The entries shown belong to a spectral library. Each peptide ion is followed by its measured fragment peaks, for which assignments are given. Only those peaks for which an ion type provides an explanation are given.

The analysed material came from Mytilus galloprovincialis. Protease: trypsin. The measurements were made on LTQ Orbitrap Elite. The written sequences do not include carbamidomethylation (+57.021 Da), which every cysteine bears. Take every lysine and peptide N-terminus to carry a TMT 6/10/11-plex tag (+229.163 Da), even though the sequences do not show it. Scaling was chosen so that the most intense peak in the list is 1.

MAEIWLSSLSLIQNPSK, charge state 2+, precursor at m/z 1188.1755
1) 159.0922, 0.08 = imm. W
2) 230.1700, 0.61 = cleaved tag
3) 333.2147, 0.15 = a1
4) 361.2109, 0.21 = b1
5) 376.2774, 0.08 = y1
6) 432.2475, 0.19 = b2
7) 533.2965, 0.20 = a3
8) 560.3605, 0.54 = y3
9) 561.2899, 1.00 = b3
10) 646.3811, 0.10 = a4
11) 674.3693, 0.52 = b4
12) 802.4589, 0.07 = y5
13) 832.4545, 0.08 = a5
14) 860.4539, 0.26 = b5
15) 973.5381, 0.16 = b6
16) 1060.5675, 0.13 = b7
ID confidence: secure, 99%

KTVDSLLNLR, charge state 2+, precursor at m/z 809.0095
1) 158.0923, 0.09 = y1-NH3
2) 175.1190, 0.45 = y1
3) 230.1702, 0.71 = cleaved tag
4) 271.1765, 0.07 = y2-NH3
5) 288.2027, 0.10 = y2
6) 385.2204, 0.14 = y3-NH3
7) 402.2442, 0.06 = y3
8) 515.3296, 0.08 = y4
9) 559.4310, 0.08 = a1
10) 587.4287, 0.21 = b1
11) 628.4125, 0.06 = y5
12) 665.4089, 0.07 = b8²⁺
13) 697.4313, 0.05 = y6-H2O
14) 715.4460, 1.00 = y6
15) 830.4700, 0.10 = y7
16) 902.5688, 0.63 = b4
17) 929.5427, 0.05 = y8
18) 971.5864, 0.04 = b5-H2O
19) 989.6044, 0.55 = b5
20) 1030.5901, 0.15 = y9
21) 1074.6835, 0.11 = a6
22) 1102.6775, 0.32 = b6
23) 1215.7581, 0.11 = b7
24) 1329.8015, 0.14 = b8
25) 1617.0101, 0.67 = precursor
ID confidence: secure, 99%

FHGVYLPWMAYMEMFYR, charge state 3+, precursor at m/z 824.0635
1) 120.0802, 0.07 = imm. F
2) 136.0754, 0.61 = imm. Y
3) 175.1188, 0.19 = y1
4) 203.0844, 0.07 = int MA
5) 230.1702, 0.26 = cleaved tag
6) 235.1075, 0.06 = int AY
7) 256.1442, 0.39 = int PW-CO
8) 261.0899, 0.22 = int ME
9) 267.1152, 0.10 = int YM-CO
10) 284.1392, 0.43 = int PW
11) 286.1627, 0.24 = b3²⁺
12) 295.1108, 0.09 = int YM
13) 321.1551, 0.12 = y2-NH3
14) 338.1808, 0.08 = y2
15) 349.2433, 0.09 = a1
16) 366.1474, 0.15 = int MAY
17) 377.2379, 0.23 = b1
18) 392.1287, 0.05 = int MEM
19) 415.1785, 0.11 = int PWM
20) 424.1514, 0.13 = int YME
21) 468.2224, 0.08 = y3-NH3
22) 486.3022, 0.07 = a2
23) 495.1888, 0.06 = int AYME
24) 514.2949, 0.33 = b2
25) 543.3221, 0.07 = a3
26) 571.3186, 1.00 = b3
27) 616.2905, 0.12 = y4
28) 642.3925, 0.33 = a4
29) 670.3874, 0.69 = b4
30) 745.3347, 0.06 = y5
31) 805.4503, 0.13 = a5
32) 833.4514, 0.52 = b5
33) 876.3672, 0.15 = y6
34) 946.5303, 0.23 = b6
35) 1039.4358, 0.20 = y7
36) 1110.4705, 0.32 = y8
37) 1241.5164, 0.26 = y9
38) 1427.5819, 0.09 = y10
39) 1524.6370, 0.26 = y11
ID confidence: secure, 99%

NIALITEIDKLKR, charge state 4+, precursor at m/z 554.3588
1) 175.1189, 0.26 = y1
2) 185.1283, 0.04 = int IA
3) 203.1023, 0.05 = int TE-CO
4) 230.1698, 0.45 = cleaved tag
5) 231.0971, 0.04 = int TE
6) 316.2177, 0.07 = a1
7) 334.9099, 0.08 = y4³⁺
8) 344.2128, 0.45 = b1
9) 429.3017, 0.13 = a2
10) 457.2967, 0.70 = b2
11) 500.3389, 0.05 = a3
12) 528.3335, 1.00 = b3
13) 613.4214, 0.07 = a4
14) 615.9174, 0.05 = y6²⁺
15) 641.4183, 0.60 = b4
16) 680.4407, 0.05 = y7²⁺
17) 754.5027, 0.07 = b5
18) 844.0486, 0.07 = y10²⁺
19) 1002.7168, 0.17 = y4
20) 1443.8923, 0.17 = y8-NH3
21) 1460.9182, 0.43 = y8
22) 1574.0017, 0.29 = y9
23) 1758.1240, 0.16 = y11
ID confidence: secure, 99%

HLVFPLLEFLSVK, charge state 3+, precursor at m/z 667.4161
1) 120.0803, 0.64 = imm. F
2) 183.1493, 0.29 = int PL-CO
3) 211.1444, 0.29 = int PL
4) 230.1700, 0.61 = cleaved tag
5) 363.7286, 0.17 = b4²⁺
6) 367.2288, 0.47 = b1
7) 376.2761, 0.65 = y1
8) 412.2554, 0.09 = b5²⁺
9) 452.3185, 0.12 = a2
10) 475.3427, 0.31 = y2
11) 480.3124, 0.94 = b2
12) 562.3755, 0.66 = y3
13) 579.3801, 0.80 = b3
14) 675.4590, 0.36 = y4
15) 698.4530, 0.22 = a4
16) 726.4495, 1.00 = b4
17) 822.5249, 0.19 = y5
18) 823.5079, 0.10 = b5
19) 936.5852, 0.32 = b6
ID confidence: secure, 99%

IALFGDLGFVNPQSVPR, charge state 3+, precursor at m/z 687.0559
1) 120.0806, 1.00 = imm. F
2) 175.1198, 0.13 = y1
3) 226.1195, 0.16 = int PQ
4) 230.1702, 0.46 = cleaved tag
5) 255.1461, 0.16 = y2-NH3
6) 272.1711, 0.25 = y2
7) 295.1409, 0.08 = int PQS-H2O
8) 313.1512, 0.11 = int PQS
9) 315.2604, 0.14 = a1
10) 343.2534, 0.26 = b1
11) 414.2919, 0.30 = b2
12) 458.2741, 0.12 = y4
13) 527.3739, 0.47 = b3
14) 674.4410, 0.08 = b4
15) 683.3833, 0.41 = y6
16) 797.4230, 0.34 = y7
17) 846.4895, 0.95 = b6
18) 896.4926, 0.16 = y8
19) 1016.5943, 0.49 = b8
20) 1100.5863, 0.10 = y10
ID confidence: secure, 99%